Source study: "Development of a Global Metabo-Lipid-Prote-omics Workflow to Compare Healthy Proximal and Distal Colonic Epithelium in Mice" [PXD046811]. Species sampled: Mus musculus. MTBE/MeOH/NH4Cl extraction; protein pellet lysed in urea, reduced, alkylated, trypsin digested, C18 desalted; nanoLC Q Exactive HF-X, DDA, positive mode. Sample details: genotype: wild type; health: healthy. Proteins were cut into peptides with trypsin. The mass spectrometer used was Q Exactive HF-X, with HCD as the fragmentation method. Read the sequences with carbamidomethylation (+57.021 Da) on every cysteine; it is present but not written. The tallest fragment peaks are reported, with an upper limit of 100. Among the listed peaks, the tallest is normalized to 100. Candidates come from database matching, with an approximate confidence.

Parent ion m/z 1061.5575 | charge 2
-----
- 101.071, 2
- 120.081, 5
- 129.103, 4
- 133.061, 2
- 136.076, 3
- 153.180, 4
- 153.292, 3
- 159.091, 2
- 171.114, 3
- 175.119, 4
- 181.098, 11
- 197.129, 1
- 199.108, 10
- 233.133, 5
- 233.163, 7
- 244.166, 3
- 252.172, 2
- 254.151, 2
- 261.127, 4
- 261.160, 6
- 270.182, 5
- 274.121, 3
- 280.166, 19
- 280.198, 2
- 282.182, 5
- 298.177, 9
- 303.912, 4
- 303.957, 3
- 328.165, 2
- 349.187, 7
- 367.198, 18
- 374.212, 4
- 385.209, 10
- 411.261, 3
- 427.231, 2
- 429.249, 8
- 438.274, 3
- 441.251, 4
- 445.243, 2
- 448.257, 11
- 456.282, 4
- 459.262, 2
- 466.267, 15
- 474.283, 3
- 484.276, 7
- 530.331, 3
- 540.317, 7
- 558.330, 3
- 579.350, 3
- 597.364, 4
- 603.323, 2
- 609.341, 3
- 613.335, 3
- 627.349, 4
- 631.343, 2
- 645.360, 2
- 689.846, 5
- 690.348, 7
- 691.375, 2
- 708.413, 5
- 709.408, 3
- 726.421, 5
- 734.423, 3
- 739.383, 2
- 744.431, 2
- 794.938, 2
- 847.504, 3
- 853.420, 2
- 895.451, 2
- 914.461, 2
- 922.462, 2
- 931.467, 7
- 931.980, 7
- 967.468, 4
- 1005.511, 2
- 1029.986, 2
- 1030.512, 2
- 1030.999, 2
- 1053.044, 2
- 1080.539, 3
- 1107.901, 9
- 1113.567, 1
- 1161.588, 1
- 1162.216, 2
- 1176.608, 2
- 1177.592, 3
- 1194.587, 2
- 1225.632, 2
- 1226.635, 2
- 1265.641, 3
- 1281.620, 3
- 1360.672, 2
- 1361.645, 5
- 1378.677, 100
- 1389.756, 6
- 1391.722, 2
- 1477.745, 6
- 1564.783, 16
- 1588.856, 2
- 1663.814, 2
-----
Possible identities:
#1 LFPTVSVPSNLNYSEWLR - very high
PTMs: none; Elemental formula: C99H148N24O28; Theoretical neutral mass: 2121.0895 Da; Precursor mass error: +5.2 ppm; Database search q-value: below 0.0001; Order taken from the database: L1-F2, P3-T4, W16-L17
Ion assignments: immonium F = 120.081, immonium Y = 136.076, immonium W = 159.091, internal PT-CO = 171.114, y1 = 175.119, internal PT-H2O = 181.098, internal VP = 197.129, internal PT = 199.108, a2 = 233.163, b2 = 261.160, internal PTV-H2O = 280.166, internal PTV = 298.177, internal PTVS = 385.209, b4-H2O = 441.251, internal FPTV = 445.243, b4 = 459.262, y3 = 474.283, internal PTVSV = 484.276, a5 = 530.331, b5-H2O = 540.317, b5 = 558.330, y4 = 603.323, b6-H2O = 627.349, b6 = 645.360, y11++ = 689.846, y5 = 690.348, b7-H2O = 726.421, y12++ = 739.383, b7 = 744.431, y6 = 853.420, y16-H2O++ = 922.462, y16++ = 931.467, y7 = 967.468, prec-NH3++ = 1053.044, y8 = 1080.539, y9 = 1194.587, y10 = 1281.620, y11-H2O = 1360.672, y11-NH3 = 1361.645, y11 = 1378.677, y12 = 1477.745, y13 = 1564.783, y14 = 1663.814